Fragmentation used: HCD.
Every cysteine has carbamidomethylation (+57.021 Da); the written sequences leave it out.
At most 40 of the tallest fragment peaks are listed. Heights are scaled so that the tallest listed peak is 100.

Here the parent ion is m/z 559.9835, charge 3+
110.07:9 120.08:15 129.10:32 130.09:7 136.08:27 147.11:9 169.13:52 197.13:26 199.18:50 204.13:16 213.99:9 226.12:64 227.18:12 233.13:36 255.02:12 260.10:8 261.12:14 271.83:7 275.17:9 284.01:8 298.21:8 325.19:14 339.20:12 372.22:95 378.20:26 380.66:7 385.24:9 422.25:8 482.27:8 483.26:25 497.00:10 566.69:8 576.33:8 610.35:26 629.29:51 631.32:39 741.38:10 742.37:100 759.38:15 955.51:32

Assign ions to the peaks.
* 147.11 = y1 +K
* 204.13 = y2 +G
* 275.17 = y3 +A
* 372.22 = y4 +P
* 631.32 = y6 +MQ
* 759.38 = y7 +Q
* 955.51 = y9 +PV
* 227.18 = b2 +LL
* 298.21 = b3 +A
* 385.24 = b4 +S
* 610.35 = b6 +PQ
* 129.10 = y1-H2O
* 130.09 = y1-NH3
* 483.26 = y5-NH3
* 199.18 = a2
* 226.12 = internal PAG
* 325.19 = internal PVQ
* 339.20 = internal PQL

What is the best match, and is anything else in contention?
LLASPQLPVQMQPAGK (99%)

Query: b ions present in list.
b2, b3, b4 and b6.

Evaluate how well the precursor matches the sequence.
Error in ppm: +0.2 (calculated m/z 559.9834).

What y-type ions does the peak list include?
y1, y2, y3, y4, y6, y7 and y9.

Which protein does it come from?
G protein pathway suppressor 2 (GPS2, Q13227), residues 285 to 300.